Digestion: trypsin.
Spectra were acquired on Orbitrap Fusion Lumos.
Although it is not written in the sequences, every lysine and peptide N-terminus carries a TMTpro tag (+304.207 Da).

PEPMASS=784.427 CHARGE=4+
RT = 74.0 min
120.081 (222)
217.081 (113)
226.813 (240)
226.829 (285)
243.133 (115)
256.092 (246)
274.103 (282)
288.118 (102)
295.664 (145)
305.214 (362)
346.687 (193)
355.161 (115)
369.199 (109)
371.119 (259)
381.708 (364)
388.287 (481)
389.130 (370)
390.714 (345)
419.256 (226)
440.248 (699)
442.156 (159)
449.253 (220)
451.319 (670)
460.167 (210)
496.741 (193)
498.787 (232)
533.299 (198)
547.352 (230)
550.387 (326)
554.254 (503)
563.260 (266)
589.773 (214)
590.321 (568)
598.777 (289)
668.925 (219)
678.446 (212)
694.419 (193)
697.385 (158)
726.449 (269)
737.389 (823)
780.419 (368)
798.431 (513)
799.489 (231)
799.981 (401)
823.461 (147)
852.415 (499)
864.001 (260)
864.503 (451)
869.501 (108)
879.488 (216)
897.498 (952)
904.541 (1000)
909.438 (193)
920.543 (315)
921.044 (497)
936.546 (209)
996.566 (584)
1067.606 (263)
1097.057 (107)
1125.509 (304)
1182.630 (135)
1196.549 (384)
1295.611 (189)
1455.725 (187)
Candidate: NNGFDGTDAVLEFNKPEQVK
ID confidence: high
Close rivals: none in contention
Monoisotopic mass: 3133.6866 Da; Matched intensity: 47%; Bond coverage: 15 of 19; Measured neutral mass: 3133.679 Da
Matched peaks: 451.32 [y1], 550.39 [y2], 678.45 [y3], 904.54 [y5], 668.93 [y6 2+], 864.00 [y9 2+], 920.54 [y10 2+], 419.26 [b1], 533.30 [b2], 590.32 [b3], 737.39 [b4], 852.42 [b5], 909.44 [b6], 1125.51 [b8], 1196.55 [b9], 1295.61 [b10], 256.09 [DGT-H2O internal], 274.10 [DGT internal], 288.12 [TDA internal], 355.16 [PEQ internal], 389.13 [DGTD internal], 694.42 [FNK internal], 823.46 [EFNK internal], 120.08 [Imm-F], 305.21 [cleaved tag], 864.50 [y9 2+ M+1], 921.04 [y10 2+ M+1]